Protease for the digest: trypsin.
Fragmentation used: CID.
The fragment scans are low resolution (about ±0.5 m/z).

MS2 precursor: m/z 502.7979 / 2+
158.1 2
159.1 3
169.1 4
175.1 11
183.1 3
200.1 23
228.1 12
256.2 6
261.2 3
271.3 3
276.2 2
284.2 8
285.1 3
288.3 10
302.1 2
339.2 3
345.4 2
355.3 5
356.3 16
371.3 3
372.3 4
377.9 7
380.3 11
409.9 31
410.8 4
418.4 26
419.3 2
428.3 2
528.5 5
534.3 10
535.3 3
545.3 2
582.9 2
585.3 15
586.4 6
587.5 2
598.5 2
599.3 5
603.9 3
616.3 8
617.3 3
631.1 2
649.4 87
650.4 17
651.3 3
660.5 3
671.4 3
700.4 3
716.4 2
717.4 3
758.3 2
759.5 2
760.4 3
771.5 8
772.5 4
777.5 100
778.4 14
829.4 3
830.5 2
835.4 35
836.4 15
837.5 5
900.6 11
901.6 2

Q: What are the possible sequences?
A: NIQFITLR [0.95]

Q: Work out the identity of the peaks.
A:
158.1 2 ?
159.1 3 ?
169.1 4 ?
175.1 11 y(1)
183.1 3 ?
200.1 23 a(2)
228.1 12 b(2)
256.2 6 ?
261.2 3 ?
271.3 3 y(2)-NH3
276.2 2 ?
284.2 8 ?
285.1 3 ?
288.3 10 y(2)
302.1 2 ?
339.2 3 b(3)-NH3
345.4 2 ?
355.3 5 ?
356.3 16 b(3)
371.3 3 ?
372.3 4 y(3)-NH3
377.9 7 ?
380.3 11 y(6)-H2O++
409.9 31 ?
410.8 4 ?
418.4 26 ?
419.3 2 ?
428.3 2 ?
528.5 5 ?
534.3 10 ?
535.3 3 ?
545.3 2 ?
582.9 2 ?
585.3 15 ?
586.4 6 ?
587.5 2 ?
598.5 2 ?
599.3 5 b(5)-NH3
603.9 3 ?
616.3 8 b(5)
617.3 3 b(5) iso1
631.1 2 ?
649.4 87 y(5)
650.4 17 y(5) iso1
651.3 3 ?
660.5 3 ?
671.4 3 ?
700.4 3 b(6)-NH3
716.4 2 ?
717.4 3 b(6)
758.3 2 ?
759.5 2 ?
760.4 3 y(6)-NH3
771.5 8 ?
772.5 4 ?
777.5 100 y(6)
778.4 14 y(6) iso1
829.4 3 ?
830.5 2 b(7)
835.4 35 ?
836.4 15 ?
837.5 5 ?
900.6 11 ?
901.6 2 ?